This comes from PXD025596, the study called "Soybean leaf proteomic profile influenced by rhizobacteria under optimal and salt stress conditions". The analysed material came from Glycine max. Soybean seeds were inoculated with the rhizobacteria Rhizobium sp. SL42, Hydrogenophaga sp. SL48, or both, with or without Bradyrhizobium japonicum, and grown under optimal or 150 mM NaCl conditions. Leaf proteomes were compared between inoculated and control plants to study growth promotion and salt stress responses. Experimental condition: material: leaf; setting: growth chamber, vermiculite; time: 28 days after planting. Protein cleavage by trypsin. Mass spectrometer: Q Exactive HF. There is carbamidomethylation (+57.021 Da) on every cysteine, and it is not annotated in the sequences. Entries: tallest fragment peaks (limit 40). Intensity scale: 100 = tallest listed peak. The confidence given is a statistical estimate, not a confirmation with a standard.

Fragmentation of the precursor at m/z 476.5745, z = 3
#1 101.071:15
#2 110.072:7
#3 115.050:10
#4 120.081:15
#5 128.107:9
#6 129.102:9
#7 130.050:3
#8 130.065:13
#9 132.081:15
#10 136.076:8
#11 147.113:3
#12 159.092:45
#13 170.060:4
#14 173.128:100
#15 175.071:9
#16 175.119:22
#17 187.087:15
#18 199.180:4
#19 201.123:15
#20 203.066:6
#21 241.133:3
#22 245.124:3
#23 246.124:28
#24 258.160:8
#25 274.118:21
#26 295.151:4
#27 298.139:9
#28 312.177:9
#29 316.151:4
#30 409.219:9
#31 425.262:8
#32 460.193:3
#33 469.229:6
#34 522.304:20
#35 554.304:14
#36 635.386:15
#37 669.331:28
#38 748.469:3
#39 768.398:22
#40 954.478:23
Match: TVSWWVDEIHR, 99%
Molecular formula: C66H94N18O18; Calculated monoisotopic mass: 1426.6993 Da; Error: +1.6 ppm; Share of listed intensity explained: 62%; Source protein: alpha-D-xyloside xylohydrolase (LOC100808526, I1J6K4); Location: 432-442; Protein's organism: Glycine max
Ions assigned: 110.072 (H immonium), 159.092 (W immonium), 173.128 (a2), 175.119 (y1), 201.123 (b2), 246.124 (internal-SW-CO), 274.118 (internal-SW), 295.151 (y2-NH3), 312.177 (y2), 425.262 (y3), 469.229 (y7-NH3²⁺), 554.304 (y4), 669.331 (y5), 768.398 (y6), 954.478 (y7)